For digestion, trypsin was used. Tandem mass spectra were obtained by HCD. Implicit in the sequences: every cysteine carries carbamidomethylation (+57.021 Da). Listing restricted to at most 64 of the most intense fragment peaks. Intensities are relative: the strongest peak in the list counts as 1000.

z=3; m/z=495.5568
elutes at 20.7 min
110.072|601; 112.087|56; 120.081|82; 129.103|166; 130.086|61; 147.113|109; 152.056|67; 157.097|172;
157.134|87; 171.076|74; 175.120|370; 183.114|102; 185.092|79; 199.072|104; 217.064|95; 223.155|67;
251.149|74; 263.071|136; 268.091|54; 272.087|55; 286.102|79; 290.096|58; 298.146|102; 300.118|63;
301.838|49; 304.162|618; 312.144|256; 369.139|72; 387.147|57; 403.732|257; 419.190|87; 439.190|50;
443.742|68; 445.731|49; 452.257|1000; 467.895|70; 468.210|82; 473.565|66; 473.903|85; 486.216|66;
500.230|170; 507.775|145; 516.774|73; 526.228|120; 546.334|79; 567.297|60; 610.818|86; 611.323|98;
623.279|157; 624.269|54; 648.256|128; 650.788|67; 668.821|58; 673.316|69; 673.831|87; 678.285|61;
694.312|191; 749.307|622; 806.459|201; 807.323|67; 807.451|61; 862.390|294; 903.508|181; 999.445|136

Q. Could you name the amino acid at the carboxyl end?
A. It is arginine (R).

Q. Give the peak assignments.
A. 175.120 -> y(1), 304.162 -> y(2), 419.190 -> y(3), 648.256 -> y(5), 749.307 -> y(6), 862.390 -> y(7), 999.445 -> y(8), 500.230 -> y(8)++, 650.788 -> y(11)++, 694.312 -> y(12)++, 185.092 -> b(2), 300.118 -> b(3), 387.147 -> b(4), 486.216 -> b(5), 623.279 -> b(6), 312.144 -> b(6)++, 369.139 -> b(4)-H2O, 468.210 -> b(5)-H2O, 157.097 -> a(2), 223.155 -> int. HI-CO, 251.149 -> int. HI, 272.087 -> int. SDS-H2O, 290.096 -> int. SDS, 110.072 -> imm. H, 112.087 -> imm. R-NH3

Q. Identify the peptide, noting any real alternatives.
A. PSDSVHITNDDER [0.99]

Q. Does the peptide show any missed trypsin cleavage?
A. Count: 0.

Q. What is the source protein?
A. Structural maintenance of chromosomes flexible hinge domain-containing protein 1 (SMCHD1, A6NHR9), residues 292 to 304.

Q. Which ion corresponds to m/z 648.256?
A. The peak at m/z 648.256 is assigned to y(5), which represents the last 5 residues (NDDER), charge 1+.

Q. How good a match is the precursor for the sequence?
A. The calculated value is m/z 495.5586, and the resulting error is -3.6 ppm.